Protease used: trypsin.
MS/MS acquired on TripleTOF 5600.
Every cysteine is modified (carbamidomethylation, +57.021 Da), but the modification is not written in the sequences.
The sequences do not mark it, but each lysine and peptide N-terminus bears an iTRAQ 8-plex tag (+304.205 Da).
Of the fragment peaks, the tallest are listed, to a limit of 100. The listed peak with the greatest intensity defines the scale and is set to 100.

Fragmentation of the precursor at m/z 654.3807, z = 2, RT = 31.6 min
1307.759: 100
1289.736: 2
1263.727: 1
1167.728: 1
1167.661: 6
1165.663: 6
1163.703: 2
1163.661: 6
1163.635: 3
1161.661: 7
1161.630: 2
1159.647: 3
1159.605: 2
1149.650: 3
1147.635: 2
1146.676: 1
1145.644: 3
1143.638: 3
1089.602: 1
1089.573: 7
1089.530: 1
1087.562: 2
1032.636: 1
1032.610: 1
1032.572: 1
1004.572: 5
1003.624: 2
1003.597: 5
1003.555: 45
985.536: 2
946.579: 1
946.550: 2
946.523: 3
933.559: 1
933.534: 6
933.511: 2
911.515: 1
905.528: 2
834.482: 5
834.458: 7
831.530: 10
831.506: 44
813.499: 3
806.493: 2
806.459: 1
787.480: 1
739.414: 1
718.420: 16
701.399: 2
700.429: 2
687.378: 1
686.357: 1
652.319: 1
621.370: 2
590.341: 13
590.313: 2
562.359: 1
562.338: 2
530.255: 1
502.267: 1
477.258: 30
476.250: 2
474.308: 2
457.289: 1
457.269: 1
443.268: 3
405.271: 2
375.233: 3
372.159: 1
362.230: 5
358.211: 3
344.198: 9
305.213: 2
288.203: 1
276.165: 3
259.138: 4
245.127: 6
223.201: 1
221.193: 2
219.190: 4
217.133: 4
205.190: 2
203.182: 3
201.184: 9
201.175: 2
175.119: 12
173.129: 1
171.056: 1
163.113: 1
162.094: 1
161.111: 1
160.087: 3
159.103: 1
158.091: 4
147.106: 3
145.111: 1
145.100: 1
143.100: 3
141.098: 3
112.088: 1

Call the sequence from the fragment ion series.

In neutral form, the 2+ precursor at m/z 654.3807 has a mass of 1306.747 Da.

y-ion ladder, read starting at the C-terminus, from H2O plus a proton (19.018):
y1 175.119: +156.101 = R
y2 276.165: +101.046 = T
y3 375.233: +99.068 = V
y4 474.308: +99.075 = V
y5 621.370: +147.062 = F
y6 718.420: +97.050 = P
y7 831.506: +113.086 = L/I
y8 946.523: +115.017 = D
MH+ - last y ion: 361.23 = G with the terminal +304.21

The b ions, taken from the N-terminus, build up from a proton (1.007):
b1 362.230: +361.223 = G with the terminal +304.21
b2 477.258: +115.028 = D
b3 590.341: +113.083 = L/I
b5 834.458: +244.117 = a gap, perhaps F + P, or L/I + M
b6 933.534: +99.076 = V
b7 1032.610: +99.076 = V
Interval from the last b ion to the full peptide (MH+ less H2O): 257.13 = a gap, perhaps A + W, or R + T

With a calculated mass of 1306.755 Da, GDLPFVVTR is the matched peptide. Note that the steps do not separate L from I.

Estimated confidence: 99%
Annotated peaks: 158.091 is y1-NH3+, 175.119 is y1+, 259.138 is y2-NH3+, 276.165 is y2+, 305.213 is intact tag, 358.211 is y3-NH3+, 362.230 is b1+, 375.233 is y3+, 457.269 is y4-NH3+, 474.308 is y4+, 477.258 is b2+, 562.359 is a3+, 590.341 is b3+, 621.370 is y5+, 701.399 is y6-NH3+, 718.420 is y6+, 813.499 is y7-H2O+, 831.506 is y7+, 834.458 is b5+, 933.534 is b6+, 946.523 is y8+, 1032.610 is b7+, 1307.759 is precursor+